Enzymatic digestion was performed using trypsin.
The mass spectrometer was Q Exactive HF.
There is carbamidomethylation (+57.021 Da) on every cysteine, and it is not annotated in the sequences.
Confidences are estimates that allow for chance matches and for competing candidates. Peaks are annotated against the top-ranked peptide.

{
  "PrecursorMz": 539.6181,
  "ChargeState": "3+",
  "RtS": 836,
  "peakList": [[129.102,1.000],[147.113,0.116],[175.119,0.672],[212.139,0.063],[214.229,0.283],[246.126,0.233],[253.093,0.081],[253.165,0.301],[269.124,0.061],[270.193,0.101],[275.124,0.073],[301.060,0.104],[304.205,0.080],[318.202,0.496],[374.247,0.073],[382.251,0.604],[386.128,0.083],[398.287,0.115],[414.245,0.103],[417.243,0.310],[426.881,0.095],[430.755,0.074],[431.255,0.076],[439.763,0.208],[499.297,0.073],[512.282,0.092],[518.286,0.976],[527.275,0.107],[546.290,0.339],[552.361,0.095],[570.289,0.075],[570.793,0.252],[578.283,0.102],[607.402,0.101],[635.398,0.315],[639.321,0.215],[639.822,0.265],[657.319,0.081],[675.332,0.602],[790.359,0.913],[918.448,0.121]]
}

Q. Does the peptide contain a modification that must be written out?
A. Yep: oxidation on M6.

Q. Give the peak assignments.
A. 175.12 (y1), 417.24 (y3), 546.29 (y4), 675.33 (y5), 790.36 (y6), 918.45 (y7), 270.19 (b2), 398.29 (b3), 552.36 (b5), 414.25 (b7²⁺), 657.32 (y5-H2O), 253.17 (b2-NH3), 635.40 (b6-CH4SO), 527.28 (b9-H2O²⁺), 518.29 (p-CH4SO³⁺)

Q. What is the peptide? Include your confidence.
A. LRKPGM[Oxidation]KDEELER 99%

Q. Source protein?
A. Transglutaminase-like domain-containing protein (DPMN_165243, A0A9D4EVQ6), residues 405 to 417.